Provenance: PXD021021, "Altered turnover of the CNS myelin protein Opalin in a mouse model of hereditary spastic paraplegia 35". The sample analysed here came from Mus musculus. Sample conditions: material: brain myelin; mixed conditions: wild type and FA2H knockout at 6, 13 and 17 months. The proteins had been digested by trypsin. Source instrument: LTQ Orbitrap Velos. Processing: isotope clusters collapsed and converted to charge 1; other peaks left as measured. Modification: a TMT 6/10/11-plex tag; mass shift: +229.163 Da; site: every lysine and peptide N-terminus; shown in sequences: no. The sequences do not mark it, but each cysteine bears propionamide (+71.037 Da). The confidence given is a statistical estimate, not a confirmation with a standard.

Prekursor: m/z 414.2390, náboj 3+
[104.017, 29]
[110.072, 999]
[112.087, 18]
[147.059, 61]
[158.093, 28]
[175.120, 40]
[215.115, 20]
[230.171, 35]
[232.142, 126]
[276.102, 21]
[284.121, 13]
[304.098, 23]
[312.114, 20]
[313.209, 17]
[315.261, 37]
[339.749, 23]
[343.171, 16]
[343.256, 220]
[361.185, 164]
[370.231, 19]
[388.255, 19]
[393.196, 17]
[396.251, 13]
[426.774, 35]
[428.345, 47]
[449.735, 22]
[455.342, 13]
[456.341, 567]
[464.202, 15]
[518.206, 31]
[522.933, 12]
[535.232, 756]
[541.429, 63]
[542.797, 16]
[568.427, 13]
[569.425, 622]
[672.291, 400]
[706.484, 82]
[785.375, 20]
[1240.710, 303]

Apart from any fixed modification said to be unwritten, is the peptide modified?
No, there is none to report.

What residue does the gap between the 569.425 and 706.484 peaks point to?
Between the peaks lies a gap of 137.059, matching histidine (H), for which the residue mass is 137.059.

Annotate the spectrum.
immonium H 110.072 | immonium R-NH3 112.087 | y1-NH3 158.093 | y1 175.120 | y2-NH3 215.115 | whole tag 230.171 | y2 232.142 | internal CE-CO 276.102 | internal HC-CO 284.121 | internal CE 304.098 | internal HC 312.114 | a1 315.261 | y3-H2O 343.171 | b1 343.256 | y3 361.185 | y6++ 393.196 | a2 428.345 | y7++ 449.735 | b2 456.341 | y4-NH3 518.206 | y4 535.232 | a3 541.429 | b3 569.425 | y5 672.291 | b4 706.484 | y6 785.375 | precursor 1240.710

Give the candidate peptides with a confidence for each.
1) LLLHCEGR [firm]